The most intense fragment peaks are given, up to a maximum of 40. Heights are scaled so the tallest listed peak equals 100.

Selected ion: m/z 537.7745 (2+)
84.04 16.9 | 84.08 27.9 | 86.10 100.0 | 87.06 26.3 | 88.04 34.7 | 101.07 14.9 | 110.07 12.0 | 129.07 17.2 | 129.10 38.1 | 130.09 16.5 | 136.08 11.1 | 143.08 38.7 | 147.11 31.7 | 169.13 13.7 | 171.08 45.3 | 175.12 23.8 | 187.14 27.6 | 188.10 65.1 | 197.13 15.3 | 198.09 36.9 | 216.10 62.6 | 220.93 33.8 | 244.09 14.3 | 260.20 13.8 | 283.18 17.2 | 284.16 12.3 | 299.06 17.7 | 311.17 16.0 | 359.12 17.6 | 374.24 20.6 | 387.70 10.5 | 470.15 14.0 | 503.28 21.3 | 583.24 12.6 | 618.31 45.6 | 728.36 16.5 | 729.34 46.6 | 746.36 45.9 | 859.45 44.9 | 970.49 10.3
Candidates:
1. NTLQDENLK (0.99)
Mods: none | Chemical formula: C44H75N13O18 | Mass error: -0.8 ppm | Explained intensity: 70% | Bonds covered: 7 of 8 | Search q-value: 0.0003 | From protein: Heat shock 70 kDa protein PPF203 (P12078) | Species: Plasmodium falciparum | Stretches of unproven order: N1-T2
Labelled peaks: immonium E-18 = 84.04, immonium K-17 = 84.08, immonium L/I = 86.10, a1 = 87.06, immonium D = 88.04, immonium Q = 101.07, y1-18 = 129.10, y1-17 = 130.09, y1 = 147.11, a2 = 188.10, b2-18 = 198.09, b2 = 216.10, internal-QD = 244.09, y2 = 260.20, b3-18 = 311.17, internal-DEN = 359.12, y3 = 374.24, y4 = 503.28, y5 = 618.31, y6-18 = 728.36, y6-17 = 729.34, y6 = 746.36, y7 = 859.45

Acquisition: Sample organism: Plasmodium falciparum 3D7. Conditions of this sample: material: parasite lysate (asexual erythrocytic stages); genotype: GFP-expressing control; treatment: GFP-Trap immunoprecipitation; time: asynchronous culture; medium: RPMI 1640-albumax with human erythrocytes; extract: GFP-Trap eluate, in-gel tryptic digest. Protease: trypsin. Spectra were recorded on Q Exactive HF using HCD fragmentation.